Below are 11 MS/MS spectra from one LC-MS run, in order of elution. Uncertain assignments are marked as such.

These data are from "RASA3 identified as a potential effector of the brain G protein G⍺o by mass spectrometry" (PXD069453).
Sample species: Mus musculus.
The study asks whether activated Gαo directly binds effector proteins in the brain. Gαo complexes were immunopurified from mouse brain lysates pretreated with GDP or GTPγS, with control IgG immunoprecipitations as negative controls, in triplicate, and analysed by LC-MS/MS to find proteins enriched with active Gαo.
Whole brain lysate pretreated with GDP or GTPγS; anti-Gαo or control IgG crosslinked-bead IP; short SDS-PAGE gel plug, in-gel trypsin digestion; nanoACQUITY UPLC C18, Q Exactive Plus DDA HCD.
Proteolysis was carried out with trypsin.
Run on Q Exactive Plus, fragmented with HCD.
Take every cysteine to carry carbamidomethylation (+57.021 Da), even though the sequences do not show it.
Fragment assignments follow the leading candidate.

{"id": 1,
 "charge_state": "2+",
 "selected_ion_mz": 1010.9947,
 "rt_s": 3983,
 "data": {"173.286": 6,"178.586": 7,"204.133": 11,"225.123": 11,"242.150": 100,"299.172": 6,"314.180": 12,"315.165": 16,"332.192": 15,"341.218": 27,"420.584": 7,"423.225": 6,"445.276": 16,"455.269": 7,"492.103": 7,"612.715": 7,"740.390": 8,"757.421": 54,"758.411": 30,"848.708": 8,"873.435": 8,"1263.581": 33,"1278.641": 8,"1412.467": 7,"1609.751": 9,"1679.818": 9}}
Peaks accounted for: y2+ +GK (204.133), y3+ +Q (332.192), y4+ +L (445.276), y7+ +PTN(deam) (758.411), y8+ +D (873.435), y11+ +NYK (1278.641), y14+ +SDE (1609.751), b2+ +LQ (242.150), b3+ +V (341.218), b11+ (1263.581), y3-H2O+ (314.180), y3-NH3+ (315.165), y7-H2O+ (740.390), b2-NH3+ (225.123), int QVA (299.172)
Candidate: LQVASDENYKDPTN(deam)LQGK, probability 0.95
Mass error: -0.0 ppm

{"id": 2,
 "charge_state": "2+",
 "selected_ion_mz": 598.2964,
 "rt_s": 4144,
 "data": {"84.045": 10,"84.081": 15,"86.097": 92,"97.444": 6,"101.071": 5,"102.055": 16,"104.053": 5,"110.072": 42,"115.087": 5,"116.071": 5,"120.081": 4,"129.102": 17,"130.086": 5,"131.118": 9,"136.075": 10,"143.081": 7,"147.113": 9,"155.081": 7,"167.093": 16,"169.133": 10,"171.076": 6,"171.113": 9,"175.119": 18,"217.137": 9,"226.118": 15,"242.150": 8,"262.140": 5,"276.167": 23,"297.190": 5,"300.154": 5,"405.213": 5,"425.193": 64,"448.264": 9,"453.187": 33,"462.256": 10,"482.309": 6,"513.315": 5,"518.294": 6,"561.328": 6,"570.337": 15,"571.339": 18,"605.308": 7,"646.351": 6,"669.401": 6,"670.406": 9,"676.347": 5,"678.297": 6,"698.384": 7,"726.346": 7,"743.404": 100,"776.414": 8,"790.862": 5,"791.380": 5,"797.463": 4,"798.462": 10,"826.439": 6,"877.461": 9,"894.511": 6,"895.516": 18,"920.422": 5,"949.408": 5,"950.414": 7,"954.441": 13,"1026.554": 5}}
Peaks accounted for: y1+ +R (175.119), y2+ +T (276.167), y3+ +E (405.213), y4+ +I (518.294), y5+ +Q (646.351), y6+ +P (743.404), b4+ (453.187), b6+ +PQ (678.297), b7+ +I (791.380), b8+ +E (920.422), a1+ (84.045), a4+ (425.193), int PQ (226.118), int QI (242.150), immonium L/I (86.097), immonium Q (101.071), immonium E (102.055), immonium H (110.072), immonium F (120.081)
Candidate: Q(-nh3)FGHPQIETR, probability 0.70

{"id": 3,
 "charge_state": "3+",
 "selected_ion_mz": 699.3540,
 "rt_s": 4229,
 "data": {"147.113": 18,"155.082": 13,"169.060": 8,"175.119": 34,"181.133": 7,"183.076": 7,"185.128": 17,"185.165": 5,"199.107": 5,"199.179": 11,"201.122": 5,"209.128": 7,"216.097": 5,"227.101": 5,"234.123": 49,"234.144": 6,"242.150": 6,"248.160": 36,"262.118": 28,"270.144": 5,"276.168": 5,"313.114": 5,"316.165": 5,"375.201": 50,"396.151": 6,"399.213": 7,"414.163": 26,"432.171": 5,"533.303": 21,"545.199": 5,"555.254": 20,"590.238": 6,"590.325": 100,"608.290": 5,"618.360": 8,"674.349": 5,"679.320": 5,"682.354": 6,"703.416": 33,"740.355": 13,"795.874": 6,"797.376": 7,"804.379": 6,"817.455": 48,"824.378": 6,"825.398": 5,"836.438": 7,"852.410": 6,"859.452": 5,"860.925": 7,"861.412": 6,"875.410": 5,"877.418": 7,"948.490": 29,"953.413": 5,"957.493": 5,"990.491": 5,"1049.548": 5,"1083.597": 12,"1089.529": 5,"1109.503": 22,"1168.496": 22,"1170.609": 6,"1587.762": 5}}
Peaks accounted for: y1+ +K (147.113), y2+ +T (248.160), y6+ (608.290), y7+ +A (679.320), y9+ +PT (877.418), y15++ (740.355), y16++ +Q (804.379), y17++ +L (860.925), b2+ +NF (262.118), b3+ +L (375.201), y16-NH3++ (795.874), y17-NH3++ (852.410), a2+ (234.123), int PTA (270.144)
Candidate: NFLLQGSSTNRPTASTGDTK selected as M+1, probability 0.99

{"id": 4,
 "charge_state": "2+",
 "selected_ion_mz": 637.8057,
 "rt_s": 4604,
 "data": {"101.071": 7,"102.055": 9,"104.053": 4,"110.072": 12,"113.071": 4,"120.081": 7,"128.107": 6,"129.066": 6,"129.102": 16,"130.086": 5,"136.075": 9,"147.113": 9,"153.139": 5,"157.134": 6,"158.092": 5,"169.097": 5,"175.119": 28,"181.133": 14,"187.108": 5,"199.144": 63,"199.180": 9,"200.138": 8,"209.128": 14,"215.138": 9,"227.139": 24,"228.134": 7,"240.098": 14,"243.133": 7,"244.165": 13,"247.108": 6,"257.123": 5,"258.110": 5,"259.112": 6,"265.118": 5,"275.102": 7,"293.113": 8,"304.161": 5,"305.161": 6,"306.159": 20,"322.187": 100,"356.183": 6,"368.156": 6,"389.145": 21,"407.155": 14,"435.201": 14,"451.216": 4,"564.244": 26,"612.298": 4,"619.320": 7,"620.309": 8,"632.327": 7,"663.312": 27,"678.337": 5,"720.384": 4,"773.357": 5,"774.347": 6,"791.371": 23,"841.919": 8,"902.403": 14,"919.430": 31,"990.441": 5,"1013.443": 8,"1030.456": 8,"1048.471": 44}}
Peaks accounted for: y1+ +R (175.119), y2+ +M (306.159), y3+ +E (435.201), y4+ +E (564.244), y5+ +V (663.312), y6+ +Q (791.371), y7+ +Q (919.430), y8+ +E (1048.471), b2+ +(ac)-AL (227.139), b3+ +E (356.183), b5+ +QQ (612.298), y1-NH3+ (158.092), y6-H2O+ (773.357), y6-NH3+ (774.347), y7-NH3+ (902.403), y7-H2O++ (451.216), y8-H2O+ (1030.456), b2-H2O+ (209.128), a2+ (199.144), int QV-CO (200.138), int LE-CO (215.138), int QV (228.134), int EQ-H2O (240.098), int LE (243.133), int QQ (257.123), int EQ (258.110), immonium Q (101.071), immonium E (102.055), immonium M (104.053)
Candidate: (ac)-ALEQQVEEMR, probability 0.80

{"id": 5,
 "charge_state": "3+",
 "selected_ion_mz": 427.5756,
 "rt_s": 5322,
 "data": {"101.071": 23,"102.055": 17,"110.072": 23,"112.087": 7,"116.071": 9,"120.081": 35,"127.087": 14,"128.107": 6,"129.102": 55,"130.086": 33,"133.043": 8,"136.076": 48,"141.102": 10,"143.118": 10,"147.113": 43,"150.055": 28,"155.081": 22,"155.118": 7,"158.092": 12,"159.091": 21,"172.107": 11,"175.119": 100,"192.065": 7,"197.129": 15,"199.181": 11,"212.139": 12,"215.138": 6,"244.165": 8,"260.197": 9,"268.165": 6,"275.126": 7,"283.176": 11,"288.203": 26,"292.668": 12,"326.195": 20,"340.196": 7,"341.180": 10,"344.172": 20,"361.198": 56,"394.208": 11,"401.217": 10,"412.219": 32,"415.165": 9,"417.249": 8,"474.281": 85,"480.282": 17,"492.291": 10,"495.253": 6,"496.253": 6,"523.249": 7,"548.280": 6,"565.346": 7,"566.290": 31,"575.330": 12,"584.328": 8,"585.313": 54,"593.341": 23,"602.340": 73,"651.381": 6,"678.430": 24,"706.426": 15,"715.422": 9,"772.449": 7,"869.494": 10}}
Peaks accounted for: y1+ +R (175.119), y2+ +W (361.198), y3+ +I (474.281), y4+ +Q (602.340), y5+ +L (715.422), y6+ +G (772.449), y7+ +P (869.494), b2+ +(+26)-AG (155.081), b3+ +K (283.176), b4+ +E (412.219), b6+ +PG (566.290), y1-NH3+ (158.092), y2-NH3+ (344.172), y4-H2O+ (584.328), y4-NH3+ (585.313), b4-H2O+ (394.208), b6-H2O+ (548.280), a2+ (127.087), int PGL (268.165), immonium Q (101.071), immonium E (102.055), immonium R-NH3 (112.087), immonium W (159.091)
Candidate: (+26)-AGKEPGLQIWR, probability 0.85
Mass error: +1.0 ppm

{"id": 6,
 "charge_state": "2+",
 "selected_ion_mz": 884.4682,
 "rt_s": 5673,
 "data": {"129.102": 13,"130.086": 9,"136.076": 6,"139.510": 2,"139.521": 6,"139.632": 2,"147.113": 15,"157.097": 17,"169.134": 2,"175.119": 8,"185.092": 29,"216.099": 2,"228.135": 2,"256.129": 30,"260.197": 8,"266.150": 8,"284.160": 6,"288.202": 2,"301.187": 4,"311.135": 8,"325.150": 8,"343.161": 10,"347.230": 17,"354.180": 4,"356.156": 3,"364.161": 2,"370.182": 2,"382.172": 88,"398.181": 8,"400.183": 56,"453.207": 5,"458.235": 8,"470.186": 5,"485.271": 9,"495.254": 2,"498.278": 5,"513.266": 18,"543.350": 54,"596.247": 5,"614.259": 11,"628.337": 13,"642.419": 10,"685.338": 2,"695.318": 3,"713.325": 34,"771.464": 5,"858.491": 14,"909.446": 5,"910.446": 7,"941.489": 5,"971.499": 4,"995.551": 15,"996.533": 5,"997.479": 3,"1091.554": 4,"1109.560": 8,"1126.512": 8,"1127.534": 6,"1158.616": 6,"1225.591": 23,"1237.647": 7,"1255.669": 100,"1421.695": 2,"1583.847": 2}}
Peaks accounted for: y1+ +K (147.113), y2+ +L (260.197), y3+ +S (347.230), y5+ +PV (543.350), y6+ +V (642.419), y7+ +E (771.464), y8+ +S (858.491), y9+ +H (995.551), y9++ (498.278), y10+ +Y (1158.616), y11+ +P (1255.669), y11++ (628.337), y15+ (1583.847), b2+ +(+26)-SA (185.092), b3+ +A (256.129), b4+ +S (343.161), b5+ +G (400.183), b6+ +I (513.266), b9+ +PYH (910.446), b10+ +S (997.479), b11+ +E (1126.512), b12+ +V (1225.591), b14+ +PV (1421.695), y1-H2O+ (129.102), y1-NH3+ (130.086), y11-H2O+ (1237.647), b4-H2O+ (325.150), b5-H2O+ (382.172), b6-H2O+ (495.254), a2+ (157.097), a3+ (228.135), a6+ (485.271), int ASG (216.099), int PVS-H2O (266.150), int PVS (284.160), int PYH (398.181), int HSEV (453.207), int PYHSE (614.259), int PYHSEV (713.325), immonium Y (136.076)
Candidate: (+26)-SAASGIPYHSEVPVSLK, probability 0.85
Mass error: +0.9 ppm

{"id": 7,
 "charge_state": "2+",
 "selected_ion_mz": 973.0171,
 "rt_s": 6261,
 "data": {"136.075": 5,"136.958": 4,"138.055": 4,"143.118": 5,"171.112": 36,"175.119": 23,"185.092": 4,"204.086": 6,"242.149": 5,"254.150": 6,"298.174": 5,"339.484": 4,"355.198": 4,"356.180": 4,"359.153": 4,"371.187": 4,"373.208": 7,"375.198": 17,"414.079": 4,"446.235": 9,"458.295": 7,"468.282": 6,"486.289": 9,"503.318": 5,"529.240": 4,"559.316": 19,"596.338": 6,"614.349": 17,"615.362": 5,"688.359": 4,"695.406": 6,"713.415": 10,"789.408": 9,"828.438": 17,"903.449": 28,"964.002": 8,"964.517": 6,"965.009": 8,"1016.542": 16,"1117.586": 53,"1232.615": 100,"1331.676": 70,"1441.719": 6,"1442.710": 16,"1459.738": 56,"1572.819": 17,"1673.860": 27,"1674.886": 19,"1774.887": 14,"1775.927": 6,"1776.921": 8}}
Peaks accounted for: y1+ +R (175.119), y3+ +AE (375.198), y4+ +A (446.235), y5+ +L (559.316), y6+ +E (688.359), y7+ +T (789.408), y8+ +N (903.449), y9+ +L (1016.542), y10+ +T (1117.586), y11+ +D (1232.615), y12+ +V (1331.676), y13+ +Q (1459.738), y14+ +L (1572.819), y15+ +T (1673.860), b1+ +(ac)-K (171.112), b3+ +TT (373.208), b4+ +L (486.289), b5+ +Q (614.349), b6+ +V (713.415), b7+ +D (828.438), y13-H2O+ (1441.719), y13-NH3+ (1442.710), b2-H2O+ (254.150), b3-H2O+ (355.198), b3-NH3+ (356.180), b4-H2O+ (468.282), b5-H2O+ (596.338), b6-H2O+ (695.406), a1+ (143.118), a4+ (458.295), p-H2O++ (964.002), int LQ (242.149)
Candidate: (ac)-KTTLQVDTLNTELAAER, probability 0.90
Mass error: +1.7 ppm

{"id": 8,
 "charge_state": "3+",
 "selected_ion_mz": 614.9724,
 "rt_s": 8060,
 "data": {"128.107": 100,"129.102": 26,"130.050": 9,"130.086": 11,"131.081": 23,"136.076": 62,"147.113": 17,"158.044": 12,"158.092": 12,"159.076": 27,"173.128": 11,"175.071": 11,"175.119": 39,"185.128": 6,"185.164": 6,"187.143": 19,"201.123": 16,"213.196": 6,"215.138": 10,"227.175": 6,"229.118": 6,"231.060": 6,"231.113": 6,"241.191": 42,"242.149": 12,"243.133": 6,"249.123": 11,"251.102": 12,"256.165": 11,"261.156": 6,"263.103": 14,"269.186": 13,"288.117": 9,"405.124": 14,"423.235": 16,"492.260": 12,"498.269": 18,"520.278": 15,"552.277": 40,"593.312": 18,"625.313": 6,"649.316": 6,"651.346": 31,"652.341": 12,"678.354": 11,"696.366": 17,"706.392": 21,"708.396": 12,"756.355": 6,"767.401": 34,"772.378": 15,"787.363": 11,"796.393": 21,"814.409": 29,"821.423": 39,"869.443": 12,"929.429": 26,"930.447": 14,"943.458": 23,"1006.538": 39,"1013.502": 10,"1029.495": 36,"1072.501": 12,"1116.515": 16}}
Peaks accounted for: y1+ +R (175.119), y3+ +FT (423.235), y4+ +E (552.277), y5+ +V (651.346), y6+ +Y (814.409), y7+ +D (929.429), b4+ (498.269), b6+ +PT (696.366), b7+ +A (767.401), b9+ +FD (1029.495), y1-NH3+ (158.092), y6-H2O+ (796.393), b6-H2O+ (678.354), immonium Y (136.076)
Candidate: (ac)-GRELPTAFDYVEFTR, probability 0.60

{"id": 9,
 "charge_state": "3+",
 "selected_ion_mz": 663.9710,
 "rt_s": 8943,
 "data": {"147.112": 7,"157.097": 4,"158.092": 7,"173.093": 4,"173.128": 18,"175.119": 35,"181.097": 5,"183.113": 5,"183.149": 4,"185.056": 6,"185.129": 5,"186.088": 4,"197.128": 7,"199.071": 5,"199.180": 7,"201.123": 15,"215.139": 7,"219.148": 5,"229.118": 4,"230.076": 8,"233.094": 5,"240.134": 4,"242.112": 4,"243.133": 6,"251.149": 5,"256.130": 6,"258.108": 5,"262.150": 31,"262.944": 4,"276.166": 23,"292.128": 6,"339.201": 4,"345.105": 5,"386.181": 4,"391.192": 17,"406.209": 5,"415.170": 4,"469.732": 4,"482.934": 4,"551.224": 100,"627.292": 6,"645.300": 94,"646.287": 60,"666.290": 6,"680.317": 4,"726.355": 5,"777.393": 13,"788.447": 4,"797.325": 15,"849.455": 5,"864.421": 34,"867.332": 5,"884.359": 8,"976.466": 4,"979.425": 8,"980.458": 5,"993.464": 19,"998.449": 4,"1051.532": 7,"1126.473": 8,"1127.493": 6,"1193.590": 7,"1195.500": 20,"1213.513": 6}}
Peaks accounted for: y1+ +R (175.119), y2+ +S (262.150), y3+ +E (391.192), y4+ +C (551.224), y6+ +LI (777.393), y7+ +S (864.421), y8+ +E (993.464), y10+ +SL (1193.590), b2+ +N(deam)N (230.076), b3+ +D (345.105), b6+ +ALH (666.290), b7+ +M (797.325), b8+ +S (884.359), b10+ +LE (1126.473), b11+ +S (1213.513), y1-NH3+ (158.092), y5-H2O+ (646.287), b8-NH3+ (867.332), b9-H2O+ (979.425), b11-H2O+ (1195.500), int SL-CO (173.128), int SL-H2O (183.113), int AL (185.129), int SL (201.123), int LE-CO (215.139), int LE (243.133), int LH (251.149)
Candidate: N(deam)NDALHMSLESLICESR, probability 0.65 or NN(deam)DALHMSLESLICESR, probability 0.35

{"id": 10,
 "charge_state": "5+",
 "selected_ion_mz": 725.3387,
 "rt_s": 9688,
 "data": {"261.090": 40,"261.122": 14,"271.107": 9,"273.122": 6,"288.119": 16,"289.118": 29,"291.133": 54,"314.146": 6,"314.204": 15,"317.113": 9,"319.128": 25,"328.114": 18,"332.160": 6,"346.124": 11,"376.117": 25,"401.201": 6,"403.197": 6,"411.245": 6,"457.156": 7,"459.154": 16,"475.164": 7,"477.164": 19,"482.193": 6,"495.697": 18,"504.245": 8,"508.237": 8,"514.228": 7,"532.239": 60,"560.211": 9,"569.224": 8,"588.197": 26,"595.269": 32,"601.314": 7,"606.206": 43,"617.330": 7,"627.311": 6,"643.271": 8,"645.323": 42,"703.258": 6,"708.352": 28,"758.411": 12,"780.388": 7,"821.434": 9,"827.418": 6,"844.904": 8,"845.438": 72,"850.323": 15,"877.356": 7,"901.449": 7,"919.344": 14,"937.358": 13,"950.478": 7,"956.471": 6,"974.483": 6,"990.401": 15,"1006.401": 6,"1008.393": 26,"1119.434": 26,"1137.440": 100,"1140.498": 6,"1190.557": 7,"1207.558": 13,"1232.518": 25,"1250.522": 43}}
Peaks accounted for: y3+ +VHR (411.245), y13++ (780.388), y14++ +E (844.904), y15++ +L (901.449), b2+ +(+26)-EY (319.128), b3+ +Y (482.193), b4+ +S (569.224), b8-H2O+ (937.358), a2+ (291.133)
Candidate: (+26)-EYYSEADASHCIQQILEAVLHCHQM(ox)GVVHR, probability 0.40

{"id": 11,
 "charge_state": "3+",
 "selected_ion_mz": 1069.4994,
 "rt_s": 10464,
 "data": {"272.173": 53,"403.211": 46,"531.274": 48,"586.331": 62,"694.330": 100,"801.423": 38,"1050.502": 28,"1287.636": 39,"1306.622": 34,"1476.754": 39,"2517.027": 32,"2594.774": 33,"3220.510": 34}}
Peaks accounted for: y2+ +PR (272.173), y3+ +M (403.211), y5+ +GA (531.274), y6+ +Y (694.330), y9+ +QEV (1050.502), y11+ +QQ (1306.622), y13+ +AV (1476.754)
Candidate: VAEDLESEGLMAEEVQAVQQQEVYGAMPR, probability 0.90
Mass error: -4.5 ppm